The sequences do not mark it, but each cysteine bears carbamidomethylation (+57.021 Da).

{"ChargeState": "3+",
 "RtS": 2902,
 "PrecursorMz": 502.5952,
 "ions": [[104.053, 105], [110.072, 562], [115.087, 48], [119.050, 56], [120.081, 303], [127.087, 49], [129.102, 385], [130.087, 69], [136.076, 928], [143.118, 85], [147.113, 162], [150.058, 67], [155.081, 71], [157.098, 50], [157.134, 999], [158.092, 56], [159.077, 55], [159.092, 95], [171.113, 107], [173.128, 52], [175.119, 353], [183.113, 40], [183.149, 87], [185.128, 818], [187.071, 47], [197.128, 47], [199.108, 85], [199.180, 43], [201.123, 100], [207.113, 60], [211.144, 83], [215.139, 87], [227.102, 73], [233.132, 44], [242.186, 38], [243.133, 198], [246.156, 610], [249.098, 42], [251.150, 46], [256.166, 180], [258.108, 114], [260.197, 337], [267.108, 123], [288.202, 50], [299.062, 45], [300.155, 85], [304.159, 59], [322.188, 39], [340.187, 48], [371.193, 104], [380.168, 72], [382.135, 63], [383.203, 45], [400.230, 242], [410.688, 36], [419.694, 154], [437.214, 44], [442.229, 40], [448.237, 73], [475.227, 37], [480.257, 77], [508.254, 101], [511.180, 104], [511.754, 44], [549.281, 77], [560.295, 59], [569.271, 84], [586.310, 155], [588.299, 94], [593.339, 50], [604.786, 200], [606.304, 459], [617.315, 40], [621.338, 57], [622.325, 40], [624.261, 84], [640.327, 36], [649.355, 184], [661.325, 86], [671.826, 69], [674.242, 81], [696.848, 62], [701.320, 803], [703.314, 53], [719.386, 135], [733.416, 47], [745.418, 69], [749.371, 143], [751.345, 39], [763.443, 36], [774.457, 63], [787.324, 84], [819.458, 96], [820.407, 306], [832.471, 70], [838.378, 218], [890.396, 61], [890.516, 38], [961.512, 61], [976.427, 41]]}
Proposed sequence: LAIADALHPENDAR
Confidence: 99%
PTMs: none; Formula: C64H104N20O22; Calculated mass: 1504.7634 Da; Mass error: +0.2 ppm; Bond coverage: 10 of 13; Protein match: Dipeptidyl peptidase IV (dpp4, Q1DEY9); Location: 270-283; Protein's organism: Myxococcus xanthus; Order not shown by the fragments: A6-L7, P9-E10, N11-D12
Ions assigned: 175.12 y1 | 246.16 y2 | 475.23 y4 | 701.32 y6 | 838.38 y7 | 419.69 y7(2+) | 511.75 y9(2+) | 569.27 y10(2+) | 604.79 y11(2+) | 661.33 y12(2+) | 696.85 y13(2+) | 185.13 b2 | 158.09 y1-17 | 410.69 y7-18(2+) | 157.13 a2 | 256.17 AIA internal | 258.11 ADA internal | 300.16 IAD internal | 322.19 ALH internal | 371.19 AIAD internal | 437.21 DALH internal | 110.07 imm. H

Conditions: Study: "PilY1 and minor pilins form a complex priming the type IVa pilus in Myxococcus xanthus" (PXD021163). The sample is from Myxococcus xanthus DK 1622. Experimental condition: strain: DK1622 derivative. Proteins were digested with trypsin. The data come from Q Exactive.